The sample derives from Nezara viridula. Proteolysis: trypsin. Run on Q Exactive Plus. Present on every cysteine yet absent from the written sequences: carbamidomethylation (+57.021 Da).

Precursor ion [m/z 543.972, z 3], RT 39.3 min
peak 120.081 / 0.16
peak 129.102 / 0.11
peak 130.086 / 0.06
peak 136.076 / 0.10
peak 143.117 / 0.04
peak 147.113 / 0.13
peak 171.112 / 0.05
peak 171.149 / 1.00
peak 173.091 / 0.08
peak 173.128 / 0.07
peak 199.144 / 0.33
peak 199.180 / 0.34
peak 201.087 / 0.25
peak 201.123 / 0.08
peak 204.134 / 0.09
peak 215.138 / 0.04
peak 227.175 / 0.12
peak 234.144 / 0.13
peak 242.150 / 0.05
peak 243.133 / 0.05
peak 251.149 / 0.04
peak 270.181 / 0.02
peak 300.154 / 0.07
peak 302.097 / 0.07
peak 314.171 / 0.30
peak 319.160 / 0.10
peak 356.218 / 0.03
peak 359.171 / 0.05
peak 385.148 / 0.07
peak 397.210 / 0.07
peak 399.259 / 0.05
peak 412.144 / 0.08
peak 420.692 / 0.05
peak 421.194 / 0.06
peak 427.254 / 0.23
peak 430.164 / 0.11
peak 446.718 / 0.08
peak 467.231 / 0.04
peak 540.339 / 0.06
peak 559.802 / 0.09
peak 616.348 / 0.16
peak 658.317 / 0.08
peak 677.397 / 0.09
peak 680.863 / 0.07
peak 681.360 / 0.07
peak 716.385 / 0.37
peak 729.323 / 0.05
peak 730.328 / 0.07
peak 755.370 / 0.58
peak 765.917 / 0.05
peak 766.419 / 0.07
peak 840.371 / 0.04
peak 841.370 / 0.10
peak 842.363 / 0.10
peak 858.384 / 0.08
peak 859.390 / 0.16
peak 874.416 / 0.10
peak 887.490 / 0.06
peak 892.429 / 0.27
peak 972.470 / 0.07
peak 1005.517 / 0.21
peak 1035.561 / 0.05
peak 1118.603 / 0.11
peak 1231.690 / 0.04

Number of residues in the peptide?
Its length is 14 residues.

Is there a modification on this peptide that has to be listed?
No modification to report.

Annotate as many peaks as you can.
F immonium	120.081
y1-H2O	129.102
y1-NH3	130.086
Y immonium	136.076
VA-CO internal	143.117
y1	147.113
VA internal	171.112
a2	171.149
AE-CO internal	173.091
b2	199.144
II-CO internal	199.180
AE internal	201.087
EI-CO internal	215.138
II internal	227.175
y2	234.144
EI internal	243.133
LH internal	251.149
b3	270.181
VAE internal	300.154
AEI internal	314.171
EII internal	356.218
PNF internal	359.171
y3	397.210
AEII internal	427.254
y7++	446.718
y9++	559.802
y10++	616.348
y5	658.317
y11++	680.863
y11++ isotope	681.360
y12++	716.385
y6	755.370
y13++	765.917
y13++ isotope	766.419
y7-H2O	874.416
y7	892.429
y8	1005.517
y9	1118.603
y10	1231.690

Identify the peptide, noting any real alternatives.
VVAEIILHPNFYSK [99%]

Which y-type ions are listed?
y1, y2, y3, y5, y6, y7, y8, y9, y10, y11, y12 and y13.

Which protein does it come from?
Peptidase S1 domain-containing protein (NEZAVI_LOCUS7590, A0A9P0H925), residues 200 to 213.